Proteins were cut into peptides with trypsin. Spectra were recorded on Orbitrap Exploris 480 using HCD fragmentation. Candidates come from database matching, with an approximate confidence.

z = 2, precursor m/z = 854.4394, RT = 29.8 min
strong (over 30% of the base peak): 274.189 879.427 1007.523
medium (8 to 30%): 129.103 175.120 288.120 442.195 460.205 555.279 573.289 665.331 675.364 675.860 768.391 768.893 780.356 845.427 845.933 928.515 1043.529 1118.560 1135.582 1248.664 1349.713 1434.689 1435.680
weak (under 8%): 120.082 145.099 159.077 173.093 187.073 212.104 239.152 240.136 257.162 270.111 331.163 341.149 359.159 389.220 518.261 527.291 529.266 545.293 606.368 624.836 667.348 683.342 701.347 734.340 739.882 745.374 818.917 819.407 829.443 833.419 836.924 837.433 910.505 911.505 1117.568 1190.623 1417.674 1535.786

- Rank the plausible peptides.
  ATGETLQKVDFEDVR
Assignment confidence: 99%

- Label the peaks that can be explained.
  120.082 imm(F); 145.099 a2; 159.077 internal TG; 173.093 b2; 175.120 y1; 187.073 internal GE; 212.104 b3-H2O; 257.162 y2-NH3; 270.111 internal TGE-H2O; 274.189 y2; 288.120 internal TGE; 331.163 a4; 341.149 b4-H2O; 359.159 b4; 389.220 y3; 442.195 b5-H2O; 460.205 b5; 518.261 y4; 545.293 a6; 555.279 b6-H2O; 573.289 b6; 624.836 y10++; 665.331 y5; 675.364 y11++; 675.860 y11++ iso1; 683.342 b7-H2O; 701.347 b7; 739.882 y12++; 768.391 y13++; 768.893 y13++ iso1; 780.356 y6; 818.917 y14++; 829.443 b8; 845.427 p-H2O++; 845.933 p-NH3++; 879.427 y7; 910.505 b9-H2O; 928.515 b9; 1007.523 y8; 1117.568 y9-H2O; 1118.560 y9-NH3; 1135.582 y9; 1190.623 b11; 1248.664 y10; 1349.713 y11; 1417.674 b13-NH3; 1434.689 b13; 1535.786 y13

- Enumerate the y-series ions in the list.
  y1, y2, y3, y4, y5, y6, y7, y8, y9, y10, y11, y12, y13 and y14.

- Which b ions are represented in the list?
  b2, b4, b5, b6, b7, b8, b9, b11 and b13.

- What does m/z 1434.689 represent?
  The signal at m/z 1434.689 corresponds to b13, namely the first 13 residues (ATGETLQKVDFED), charge 1+.